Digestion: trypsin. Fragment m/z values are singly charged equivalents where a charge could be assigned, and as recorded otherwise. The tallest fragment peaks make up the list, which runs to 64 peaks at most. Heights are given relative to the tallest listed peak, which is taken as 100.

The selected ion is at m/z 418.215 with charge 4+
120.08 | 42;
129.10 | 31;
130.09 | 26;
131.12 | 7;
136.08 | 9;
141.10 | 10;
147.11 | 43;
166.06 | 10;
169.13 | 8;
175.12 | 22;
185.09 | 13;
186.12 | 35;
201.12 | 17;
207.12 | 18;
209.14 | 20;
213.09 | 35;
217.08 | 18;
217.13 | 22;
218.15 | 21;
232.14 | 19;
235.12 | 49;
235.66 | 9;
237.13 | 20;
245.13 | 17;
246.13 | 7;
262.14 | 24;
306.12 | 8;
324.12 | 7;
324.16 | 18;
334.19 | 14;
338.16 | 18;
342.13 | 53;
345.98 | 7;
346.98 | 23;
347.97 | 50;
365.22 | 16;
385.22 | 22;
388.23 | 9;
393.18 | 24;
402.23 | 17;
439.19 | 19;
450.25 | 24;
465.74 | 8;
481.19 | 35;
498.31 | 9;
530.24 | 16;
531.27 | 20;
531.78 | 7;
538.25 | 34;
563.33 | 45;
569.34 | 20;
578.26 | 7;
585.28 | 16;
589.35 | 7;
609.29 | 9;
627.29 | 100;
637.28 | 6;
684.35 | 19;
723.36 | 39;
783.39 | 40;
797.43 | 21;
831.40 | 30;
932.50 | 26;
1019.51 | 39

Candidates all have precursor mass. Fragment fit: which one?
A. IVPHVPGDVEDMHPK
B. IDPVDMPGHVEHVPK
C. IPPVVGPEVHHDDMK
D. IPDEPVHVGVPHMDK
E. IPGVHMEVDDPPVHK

Pick D, IPDEPVHVGVPHMDK. Matched b and y ions per candidate: 2 for A, 1 for B, 2 for C, 7 for D and 1 for E.

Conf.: 99%
Assignments: y_1 (147.11) | y_2 (262.14) | y_3 (393.18) | y_4 (530.24) | y_5 (627.29) | y_7 (783.39) | y_9 (1019.51) | y_1-H2O (129.10) | y_1-NH3 (130.09) | y_5-H2O (609.29) | internal-PVH (334.19) | internal-PDE (342.13) | internal-PDEP (439.19) | internal-PHMD (481.19) | internal-PDEPV (538.25) | internal-PVHVGV (589.35)